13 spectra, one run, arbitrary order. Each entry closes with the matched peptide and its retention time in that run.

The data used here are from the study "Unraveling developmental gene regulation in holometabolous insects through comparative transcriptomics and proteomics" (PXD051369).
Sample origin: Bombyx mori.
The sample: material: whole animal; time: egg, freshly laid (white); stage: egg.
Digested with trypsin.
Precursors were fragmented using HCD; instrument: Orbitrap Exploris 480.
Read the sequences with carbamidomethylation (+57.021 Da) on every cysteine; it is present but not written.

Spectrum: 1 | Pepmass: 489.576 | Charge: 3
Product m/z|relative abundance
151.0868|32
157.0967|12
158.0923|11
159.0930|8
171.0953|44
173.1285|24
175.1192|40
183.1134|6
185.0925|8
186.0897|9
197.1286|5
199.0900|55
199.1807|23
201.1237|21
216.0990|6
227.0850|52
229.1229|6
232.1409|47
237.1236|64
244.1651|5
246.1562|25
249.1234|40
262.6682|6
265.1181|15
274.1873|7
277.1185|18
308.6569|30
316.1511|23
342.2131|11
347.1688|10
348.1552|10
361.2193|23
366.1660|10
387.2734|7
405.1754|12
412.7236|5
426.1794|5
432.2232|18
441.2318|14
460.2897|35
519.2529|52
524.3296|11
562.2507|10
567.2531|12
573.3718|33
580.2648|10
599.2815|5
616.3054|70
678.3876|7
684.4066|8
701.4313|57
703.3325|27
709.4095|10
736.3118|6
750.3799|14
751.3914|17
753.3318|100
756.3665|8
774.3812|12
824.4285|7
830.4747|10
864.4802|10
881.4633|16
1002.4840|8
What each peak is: 175.12 [y1 +R] | 246.16 [y2 +A] | 432.22 [y4 +GE] | 519.25 [y5 +S] | 616.31 [y6 +P] | 308.66 [y6^2] | 703.33 [y7 +S] | 774.38 [y8 +A] | 1002.48 [y10 +DI] | 265.12 [b2 +TY] | 366.17 [b3 +T] | 580.26 [b5 +VD] | 158.09 [y1-NH3] | 599.28 [y6-NH3] | 756.37 [y8-H2O] | 348.16 [b3-H2O] | 562.25 [b5-H2O] | 237.12 [a2] | 316.15 [internal TVD]
Peptide: TYTVDIASPSGEAR
ID confidence: confident
Eluted at 63.3 min

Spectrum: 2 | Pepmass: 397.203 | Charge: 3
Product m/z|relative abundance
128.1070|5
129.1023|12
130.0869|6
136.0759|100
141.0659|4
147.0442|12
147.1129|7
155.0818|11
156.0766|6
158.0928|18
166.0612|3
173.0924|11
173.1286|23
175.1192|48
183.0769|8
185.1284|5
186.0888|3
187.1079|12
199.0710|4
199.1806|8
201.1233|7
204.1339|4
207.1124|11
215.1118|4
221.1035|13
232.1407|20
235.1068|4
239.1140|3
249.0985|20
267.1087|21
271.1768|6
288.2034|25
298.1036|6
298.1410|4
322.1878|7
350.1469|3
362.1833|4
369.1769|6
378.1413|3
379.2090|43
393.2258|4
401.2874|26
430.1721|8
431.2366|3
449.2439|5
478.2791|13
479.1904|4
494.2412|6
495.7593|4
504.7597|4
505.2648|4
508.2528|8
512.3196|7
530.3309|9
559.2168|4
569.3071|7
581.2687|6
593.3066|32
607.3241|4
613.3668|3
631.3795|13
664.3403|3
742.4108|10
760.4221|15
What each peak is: 175.12 [y1 +R] | 288.20 [y2 +L] | 401.29 [y3 +L] | 530.33 [y4 +E] | 631.38 [y5 +T] | 760.42 [y6 +E] | 449.24 [y7^2 +H] | 430.17 [b3 +YEH] | 559.22 [b4 +E] | 158.09 [y1-NH3] | 271.18 [y2-NH3] | 512.32 [y4-H2O] | 613.37 [y5-H2O] | 742.41 [y6-H2O] | 504.76 [y8-H2O^2] | 239.11 [internal EH-CO] | 249.10 [internal EH-H2O] | 267.11 [internal EH] | 136.08 [immonium Y] | 505.26 [y8-H2O^2 iso1]
Peptide: YEHETELLR
ID confidence: fairly confident
Probably co-isolated: EADVFGR (2+, m/z 397.20): 232.14 [y2] | 379.21 [y3] | 478.28 [y4] | 593.31 [y5] | 664.34 [y6]
Eluted at 44.6 min

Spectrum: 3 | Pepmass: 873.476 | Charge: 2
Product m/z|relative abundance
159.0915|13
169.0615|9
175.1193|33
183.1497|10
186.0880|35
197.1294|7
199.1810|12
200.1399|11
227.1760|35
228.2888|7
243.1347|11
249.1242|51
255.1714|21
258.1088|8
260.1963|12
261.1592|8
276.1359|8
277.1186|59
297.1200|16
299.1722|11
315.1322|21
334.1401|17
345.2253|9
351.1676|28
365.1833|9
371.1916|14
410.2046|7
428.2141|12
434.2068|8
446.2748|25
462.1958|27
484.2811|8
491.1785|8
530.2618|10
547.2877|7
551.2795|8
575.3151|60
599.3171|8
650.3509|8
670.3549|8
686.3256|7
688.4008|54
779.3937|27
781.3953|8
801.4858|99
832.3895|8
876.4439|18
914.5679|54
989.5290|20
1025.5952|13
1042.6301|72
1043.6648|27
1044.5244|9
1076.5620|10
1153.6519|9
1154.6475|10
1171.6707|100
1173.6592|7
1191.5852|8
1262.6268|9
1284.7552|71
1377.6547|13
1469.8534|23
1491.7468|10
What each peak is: 175.12 [y1 +R] | 345.23 [y3 +GL] | 446.27 [y4 +T] | 575.32 [y5 +E] | 688.40 [y6 +I] | 801.49 [y7 +L] | 914.57 [y8 +I] | 1042.63 [y9 +Q] | 1171.67 [y10 +E] | 1284.76 [y11 +L] | 277.12 [b2 +FE] | 334.14 [b3 +G] | 462.20 [b4 +Q] | 832.39 [b7 +LEQ] | 1025.60 [y9-NH3] | 1153.65 [y10-H2O] | 1154.65 [y10-NH3] | 249.12 [a2] | 434.21 [a4] | 186.09 [internal GQ] | 199.18 [internal IL-CO] | 227.18 [internal IL] | 243.13 [internal LE] | 258.11 [internal EQ] | 297.12 [internal EGQ-H2O] | 299.17 [internal GQL] | 315.13 [internal EGQ] | 371.19 [internal QLE] | 428.21 [internal EGQL] | 484.28 [internal LEQI]
Peptide: FEGQLEQILIETGLR
ID confidence: confident
Eluted at 112.9 min

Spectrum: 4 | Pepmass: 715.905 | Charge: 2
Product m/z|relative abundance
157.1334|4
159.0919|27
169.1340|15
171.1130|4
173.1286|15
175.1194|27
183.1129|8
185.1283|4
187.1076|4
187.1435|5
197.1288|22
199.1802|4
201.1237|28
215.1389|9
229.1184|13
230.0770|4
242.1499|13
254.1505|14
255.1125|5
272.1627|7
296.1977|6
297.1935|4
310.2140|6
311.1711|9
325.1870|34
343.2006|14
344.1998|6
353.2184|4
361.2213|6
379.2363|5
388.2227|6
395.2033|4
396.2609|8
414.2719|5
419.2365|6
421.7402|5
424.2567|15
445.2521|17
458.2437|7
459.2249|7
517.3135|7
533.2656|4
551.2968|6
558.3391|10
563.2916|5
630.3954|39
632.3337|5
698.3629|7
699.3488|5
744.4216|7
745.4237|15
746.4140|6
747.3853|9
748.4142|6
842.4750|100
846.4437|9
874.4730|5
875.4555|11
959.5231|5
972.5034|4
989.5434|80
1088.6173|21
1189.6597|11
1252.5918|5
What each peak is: 175.12 [y1 +R] | 361.22 [y3 +SV] | 517.31 [y5 +GV] | 630.40 [y6 +L] | 745.42 [y7 +D] | 842.48 [y8 +P] | 421.74 [y8^2] | 989.54 [y9 +F] | 1088.62 [y10 +V] | 1189.66 [y11 +T] | 242.15 [b3 +AGL] | 343.20 [b4 +T] | 325.19 [b4-H2O] | 424.26 [b5-H2O] | 171.11 [internal GL] | 173.13 [internal TV-CO] | 183.11 [internal TV-H2O] | 187.11 [internal VS] | 187.14 [internal LT-CO] | 197.13 [internal LT-H2O] | 201.12 [internal TV] | 215.14 [internal LT] | 229.12 [internal DL] | 254.15 [internal GLT-H2O] | 272.16 [internal GLT] | 344.20 [internal VFP] | 459.22 [internal VFPD]
Peptide: AGLTVFPDLGVSVR
ID confidence: confident
Eluted at 107.7 min

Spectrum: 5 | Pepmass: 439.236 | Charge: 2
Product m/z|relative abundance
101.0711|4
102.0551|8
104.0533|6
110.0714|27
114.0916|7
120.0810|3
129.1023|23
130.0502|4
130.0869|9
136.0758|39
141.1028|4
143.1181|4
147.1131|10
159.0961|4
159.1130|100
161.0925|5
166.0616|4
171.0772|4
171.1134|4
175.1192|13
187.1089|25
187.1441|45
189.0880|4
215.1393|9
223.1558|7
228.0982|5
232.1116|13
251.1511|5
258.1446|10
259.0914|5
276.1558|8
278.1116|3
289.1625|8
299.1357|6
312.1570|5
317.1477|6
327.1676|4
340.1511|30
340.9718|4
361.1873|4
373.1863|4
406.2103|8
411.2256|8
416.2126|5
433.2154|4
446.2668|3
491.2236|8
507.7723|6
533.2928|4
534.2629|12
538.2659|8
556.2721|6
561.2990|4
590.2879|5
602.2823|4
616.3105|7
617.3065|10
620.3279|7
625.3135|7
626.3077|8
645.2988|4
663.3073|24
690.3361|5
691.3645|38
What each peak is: 147.11 [y1 +K] | 276.16 [y2 +E] | 446.27 [y4 +AV] | 533.29 [y5 +S] | 620.33 [y6 +S] | 691.36 [y7 +A] | 187.11 [b2 +SV] | 258.14 [b3 +A] | 129.10 [y1-H2O] | 130.09 [y1-NH3] | 327.17 [b4-H2O] | 159.11 [a2] | 317.15 [internal ASSA] | 102.06 [immonium E]
Peptide: SVASSAVEK
ID confidence: confident
Eluted at 24.5 min

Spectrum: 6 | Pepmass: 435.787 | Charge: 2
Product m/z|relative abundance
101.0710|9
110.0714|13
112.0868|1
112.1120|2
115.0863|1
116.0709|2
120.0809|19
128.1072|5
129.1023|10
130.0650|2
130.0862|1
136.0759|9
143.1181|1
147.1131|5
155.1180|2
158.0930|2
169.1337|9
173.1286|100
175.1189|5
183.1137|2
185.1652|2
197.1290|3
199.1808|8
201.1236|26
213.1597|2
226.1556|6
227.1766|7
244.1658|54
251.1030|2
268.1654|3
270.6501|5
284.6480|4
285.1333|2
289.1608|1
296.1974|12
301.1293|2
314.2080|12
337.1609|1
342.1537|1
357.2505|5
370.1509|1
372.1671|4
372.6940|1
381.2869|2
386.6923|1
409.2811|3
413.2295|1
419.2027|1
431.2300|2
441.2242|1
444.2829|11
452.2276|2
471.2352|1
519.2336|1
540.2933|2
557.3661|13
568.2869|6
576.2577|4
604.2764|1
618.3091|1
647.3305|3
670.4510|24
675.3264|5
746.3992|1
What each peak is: 147.11 [y1 +K] | 244.17 [y2 +P] | 357.25 [y3 +L] | 444.28 [y4 +S] | 557.37 [y5 +I] | 670.45 [y6 +I] | 201.12 [b2 +TV] | 314.21 [b3 +I] | 129.10 [y1-H2O] | 130.09 [y1-NH3] | 226.16 [y2-H2O] | 183.11 [b2-H2O] | 296.20 [b3-H2O] | 409.28 [b4-H2O] | 173.13 [a2] | 185.17 [internal VI-CO] | 199.18 [internal II-CO] | 213.16 [internal VI] | 227.18 [internal II]
Peptide: TVIISLPK
ID confidence: confident
Eluted at 81.0 min

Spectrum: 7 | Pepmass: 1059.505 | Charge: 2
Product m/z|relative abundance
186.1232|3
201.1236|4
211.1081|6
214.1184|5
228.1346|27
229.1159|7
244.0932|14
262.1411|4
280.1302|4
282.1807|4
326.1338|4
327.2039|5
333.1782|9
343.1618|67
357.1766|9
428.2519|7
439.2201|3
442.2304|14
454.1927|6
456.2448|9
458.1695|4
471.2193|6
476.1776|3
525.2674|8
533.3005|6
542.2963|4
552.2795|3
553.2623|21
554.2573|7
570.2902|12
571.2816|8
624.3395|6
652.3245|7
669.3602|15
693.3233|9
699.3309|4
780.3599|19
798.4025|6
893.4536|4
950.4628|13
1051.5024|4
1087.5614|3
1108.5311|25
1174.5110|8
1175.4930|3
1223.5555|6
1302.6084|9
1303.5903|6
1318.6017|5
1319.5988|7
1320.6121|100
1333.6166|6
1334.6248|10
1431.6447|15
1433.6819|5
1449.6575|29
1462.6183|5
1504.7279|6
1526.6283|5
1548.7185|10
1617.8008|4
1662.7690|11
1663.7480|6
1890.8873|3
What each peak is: 262.14 [y2 +DK] | 333.18 [y3 +A] | 533.30 [y5 +SL] | 693.32 [y6 +C] | 780.36 [y7 +S] | 893.45 [y8 +L] | 950.46 [y9 +G] | 1051.50 [y10 +T] | 1108.53 [y11 +G] | 1223.56 [y12 +D] | 1320.61 [y13 +P] | 1449.66 [y14 +E] | 1548.72 [y15 +V] | 1662.77 [y16 +N] | 1890.89 [y18 +DL] | 228.13 [b2 +VQ] | 343.16 [b3 +D] | 456.24 [b4 +L] | 570.29 [b5 +N] | 669.36 [b6 +V] | 798.40 [b7 +E] | 428.25 [y4-H2O] | 1302.61 [y13-H2O] | 1303.59 [y13-NH3] | 1431.64 [y14-H2O] | 211.11 [b2-NH3] | 326.13 [b3-NH3] | 439.22 [b4-NH3] | 552.28 [b5-H2O] | 553.26 [b5-NH3] | 652.32 [b6-NH3] | 542.30 [a5] | 186.12 [internal NV-CO] | 201.12 [internal LS] | 214.12 [internal NV] | 244.09 [internal QD] | 327.20 [internal LNV] | 357.18 [internal QDL] | 442.23 [internal DLNV] | 471.22 [internal QDLN]
Peptide: VQDLNVEPDGTGLSCSLADK
ID confidence: confident
Eluted at 80.1 min

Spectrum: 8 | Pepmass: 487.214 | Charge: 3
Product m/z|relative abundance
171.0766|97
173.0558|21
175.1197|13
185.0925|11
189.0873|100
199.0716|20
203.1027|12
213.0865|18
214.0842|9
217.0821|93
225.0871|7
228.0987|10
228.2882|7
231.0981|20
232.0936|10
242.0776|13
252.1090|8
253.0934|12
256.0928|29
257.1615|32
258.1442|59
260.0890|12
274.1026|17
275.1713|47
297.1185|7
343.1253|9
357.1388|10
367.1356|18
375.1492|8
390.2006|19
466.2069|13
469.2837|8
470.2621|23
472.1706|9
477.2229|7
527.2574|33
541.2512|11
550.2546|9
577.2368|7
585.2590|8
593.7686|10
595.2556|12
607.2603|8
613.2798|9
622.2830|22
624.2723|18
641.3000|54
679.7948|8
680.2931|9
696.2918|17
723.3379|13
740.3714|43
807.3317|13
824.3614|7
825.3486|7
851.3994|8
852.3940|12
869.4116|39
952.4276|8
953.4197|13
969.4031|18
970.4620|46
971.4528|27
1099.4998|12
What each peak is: 275.17 [y2 +QK] | 390.20 [y3 +D] | 527.26 [y4 +H] | 641.30 [y5 +N] | 740.37 [y6 +V] | 869.41 [y7 +E] | 970.46 [y8 +T] | 1099.50 [y9 +E] | 550.25 [y9^2] | 593.77 [y10^2 +S] | 622.28 [y11^2 +G] | 679.79 [y12^2 +D] | 217.08 [b2 +TD] | 274.10 [b3 +G] | 257.16 [y2-H2O] | 258.14 [y2-NH3] | 624.27 [y5-NH3] | 723.34 [y6-NH3] | 851.40 [y7-H2O] | 477.22 [y8-NH3^2] | 541.25 [y9-H2O^2] | 585.26 [y10-NH3^2] | 613.28 [y11-H2O^2] | 199.07 [b2-H2O] | 256.09 [b3-H2O] | 343.13 [b4-H2O] | 472.17 [b5-H2O] | 189.09 [a2] | 173.06 [internal DG] | 203.10 [internal ET-CO] | 213.09 [internal ET-H2O] | 231.10 [internal ET] | 242.08 [internal DGS-H2O] | 252.11 [internal NH] | 253.09 [internal HD] | 260.09 [internal DGS] | 367.14 [internal NHD] | 375.15 [internal GSET] | 466.21 [internal VNHD] | 680.29 [y12^2 iso1]
Peptide: TDGSETEVNHDQK
ID confidence: confident
Eluted at 17.4 min

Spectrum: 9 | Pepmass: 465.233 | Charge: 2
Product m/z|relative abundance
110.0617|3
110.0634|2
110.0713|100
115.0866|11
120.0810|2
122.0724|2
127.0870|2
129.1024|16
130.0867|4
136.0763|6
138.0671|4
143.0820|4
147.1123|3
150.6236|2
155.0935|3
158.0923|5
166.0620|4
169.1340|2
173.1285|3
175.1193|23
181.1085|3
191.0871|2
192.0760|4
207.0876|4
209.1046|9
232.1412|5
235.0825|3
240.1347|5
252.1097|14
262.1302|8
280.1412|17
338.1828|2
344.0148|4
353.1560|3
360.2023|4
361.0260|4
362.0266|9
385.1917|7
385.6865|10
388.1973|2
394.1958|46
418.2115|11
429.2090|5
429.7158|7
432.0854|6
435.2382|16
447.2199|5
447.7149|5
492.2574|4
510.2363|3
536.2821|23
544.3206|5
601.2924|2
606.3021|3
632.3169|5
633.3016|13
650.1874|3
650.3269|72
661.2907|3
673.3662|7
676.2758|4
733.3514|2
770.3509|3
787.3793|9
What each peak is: 175.12 [y1 +R] | 338.18 [y2 +Y] | 435.24 [y3 +P] | 536.28 [y4 +T] | 650.33 [y5 +N] | 787.38 [y6 +H] | 394.20 [y6^2] | 429.72 [y7^2 +A] | 143.08 [b2 +AA] | 280.14 [b3 +H] | 158.09 [y1-NH3] | 418.21 [y3-NH3] | 632.32 [y5-H2O] | 633.30 [y5-NH3] | 385.19 [y6-H2O^2] | 385.69 [y6-NH3^2] | 262.13 [b3-H2O] | 115.09 [a2] | 181.11 [internal AH-CO] | 209.10 [internal AH] | 252.11 [internal HN] | 353.16 [internal HNT] | 110.07 [immonium H] | 136.08 [immonium Y]
Peptide: AAHNTPYR
ID confidence: confident
Eluted at 17.6 min

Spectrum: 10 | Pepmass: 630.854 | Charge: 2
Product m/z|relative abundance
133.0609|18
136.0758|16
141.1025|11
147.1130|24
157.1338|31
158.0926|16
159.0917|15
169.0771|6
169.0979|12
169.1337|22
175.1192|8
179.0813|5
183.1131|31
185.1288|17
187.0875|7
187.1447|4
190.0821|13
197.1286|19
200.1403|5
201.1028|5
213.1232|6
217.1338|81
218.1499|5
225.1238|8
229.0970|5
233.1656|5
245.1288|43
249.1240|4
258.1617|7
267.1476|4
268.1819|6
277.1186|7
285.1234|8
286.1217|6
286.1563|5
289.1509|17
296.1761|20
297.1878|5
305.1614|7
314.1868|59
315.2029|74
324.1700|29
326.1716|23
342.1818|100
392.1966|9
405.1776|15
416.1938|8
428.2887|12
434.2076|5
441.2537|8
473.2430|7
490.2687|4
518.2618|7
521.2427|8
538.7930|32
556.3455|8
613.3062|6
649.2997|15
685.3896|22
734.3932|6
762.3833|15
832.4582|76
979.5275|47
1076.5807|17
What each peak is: 147.11 [y1 +K] | 218.15 [y2 +A] | 315.20 [y3 +P] | 428.29 [y4 +L] | 556.35 [y5 +Q] | 685.39 [y6 +E] | 832.46 [y7 +F] | 979.53 [y8 +F] | 490.27 [y8^2] | 1076.58 [y9 +P] | 538.79 [y9^2] | 185.13 [b2 +IA] | 200.14 [y2-H2O] | 157.13 [a2] | 392.20 [internal PFF] | 405.18 [internal FEQ] | 518.26 [internal FEQL] | 521.24 [internal PFFE] | 649.30 [internal PFFEQ] | 762.38 [internal PFFEQL]
Peptide: IAPFFEQLPAK
ID confidence: confident
Eluted at 96.8 min

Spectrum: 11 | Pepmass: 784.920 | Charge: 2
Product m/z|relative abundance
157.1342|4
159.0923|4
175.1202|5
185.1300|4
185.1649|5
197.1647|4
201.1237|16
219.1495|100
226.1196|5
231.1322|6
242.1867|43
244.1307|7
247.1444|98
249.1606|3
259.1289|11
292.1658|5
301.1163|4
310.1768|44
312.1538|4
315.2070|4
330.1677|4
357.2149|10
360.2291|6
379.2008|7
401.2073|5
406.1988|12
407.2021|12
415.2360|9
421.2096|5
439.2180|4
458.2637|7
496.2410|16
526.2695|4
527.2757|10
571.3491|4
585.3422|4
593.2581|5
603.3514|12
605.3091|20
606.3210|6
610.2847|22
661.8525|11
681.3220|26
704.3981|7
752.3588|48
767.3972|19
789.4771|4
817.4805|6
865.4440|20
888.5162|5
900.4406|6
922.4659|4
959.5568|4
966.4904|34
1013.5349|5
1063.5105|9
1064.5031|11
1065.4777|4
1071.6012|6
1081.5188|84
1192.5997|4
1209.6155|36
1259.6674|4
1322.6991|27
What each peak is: 310.18 [y2 +YK] | 439.22 [y3 +E] | 496.24 [y4 +G] | 610.28 [y5 +N] | 681.32 [y6 +A] | 752.36 [y7 +A] | 865.44 [y8 +I] | 966.49 [y9 +T] | 1081.52 [y10 +D] | 1209.62 [y11 +K] | 605.31 [y11^2] | 1322.70 [y12 +L] | 661.85 [y12^2] | 247.14 [b2 +FV] | 360.23 [b3 +L] | 603.35 [b5 +KD] | 704.40 [b6 +T] | 817.48 [b7 +I] | 888.52 [b8 +A] | 959.56 [b9 +A] | 1259.67 [b12 +NGE] | 292.17 [y2-H2O] | 421.21 [y3-H2O] | 593.26 [y5-NH3] | 1063.51 [y10-H2O] | 585.34 [b5-H2O] | 219.15 [a2] | 157.13 [internal IA-CO] | 185.13 [internal IA] | 242.19 [internal LK] | 244.13 [internal KD] | 301.12 [internal NGE] | 312.15 [internal DTI-H2O] | 330.17 [internal DTI] | 357.21 [internal LKD] | 401.21 [internal DTIA] | 458.26 [internal LKDT]
Peptide: FVLKDTIAANGEYK
ID confidence: confident
Eluted at 69.0 min

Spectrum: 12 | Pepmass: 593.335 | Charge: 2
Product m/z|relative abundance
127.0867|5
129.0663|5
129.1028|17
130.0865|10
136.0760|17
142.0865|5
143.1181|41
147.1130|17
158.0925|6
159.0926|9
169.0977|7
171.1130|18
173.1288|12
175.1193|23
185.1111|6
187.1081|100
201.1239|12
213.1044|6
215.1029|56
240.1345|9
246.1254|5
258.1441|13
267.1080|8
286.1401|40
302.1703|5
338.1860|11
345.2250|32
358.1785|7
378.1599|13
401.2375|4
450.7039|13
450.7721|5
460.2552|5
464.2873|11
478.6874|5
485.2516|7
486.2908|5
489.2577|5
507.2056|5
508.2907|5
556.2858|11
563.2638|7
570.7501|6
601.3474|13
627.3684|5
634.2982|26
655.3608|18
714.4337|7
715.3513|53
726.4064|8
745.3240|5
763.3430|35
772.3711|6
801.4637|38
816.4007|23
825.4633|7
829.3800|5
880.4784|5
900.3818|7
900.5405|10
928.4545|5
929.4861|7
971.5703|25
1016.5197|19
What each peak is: 147.11 [y1 +K] | 464.29 [y4 +FAV] | 601.35 [y5 +H] | 714.43 [y6 +L] | 801.46 [y7 +S] | 401.24 [y7^2] | 900.54 [y8 +V] | 450.77 [y8^2] | 971.57 [y9 +A] | 486.29 [y9^2] | 215.10 [b2 +DV] | 286.14 [b3 +A] | 129.10 [y1-H2O] | 130.09 [y1-NH3] | 187.11 [a2] | 258.14 [a3] | 338.19 [internal SLH] | 485.25 [internal SLHF]
Peptide: DVAVSLHFAVK
ID confidence: confident
Probably co-isolated: GISLTPEQWR (2+, m/z 593.81): 171.11 [b2] | 175.12 [y1] | 489.26 [y3] | 715.35 [y5] | 816.40 [y6] | 929.49 [y7] | 1016.52 [y8]
Eluted at 81.5 min

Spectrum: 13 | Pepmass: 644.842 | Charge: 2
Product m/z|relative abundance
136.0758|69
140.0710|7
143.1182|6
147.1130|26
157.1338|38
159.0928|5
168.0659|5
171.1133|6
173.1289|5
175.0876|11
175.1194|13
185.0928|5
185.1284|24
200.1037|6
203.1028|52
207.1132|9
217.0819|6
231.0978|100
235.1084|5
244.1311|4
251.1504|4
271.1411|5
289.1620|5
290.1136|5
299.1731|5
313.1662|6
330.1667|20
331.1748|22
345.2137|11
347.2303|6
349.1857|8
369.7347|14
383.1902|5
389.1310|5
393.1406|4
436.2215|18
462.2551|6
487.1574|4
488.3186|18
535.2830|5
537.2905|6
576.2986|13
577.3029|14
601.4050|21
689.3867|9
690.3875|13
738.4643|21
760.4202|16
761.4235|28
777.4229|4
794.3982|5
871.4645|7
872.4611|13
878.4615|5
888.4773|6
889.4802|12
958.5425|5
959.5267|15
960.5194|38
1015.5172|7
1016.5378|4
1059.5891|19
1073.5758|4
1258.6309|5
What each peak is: 147.11 [y1 +K] | 347.23 [y3 +SL] | 462.26 [y4 +D] | 576.30 [y5 +N] | 689.39 [y6 +I] | 760.42 [y7 +A] | 888.48 [y8 +Q] | 959.53 [y9 +A] | 231.10 [b2 +TE] | 330.17 [b3 +V] | 871.46 [y8-NH3] | 383.19 [b4-H2O] | 203.10 [a2] | 271.14 [internal AQA] | 299.17 [internal VAQ]
Peptide: TEVAQAINDSLK
ID confidence: confident
Eluted at 65.0 min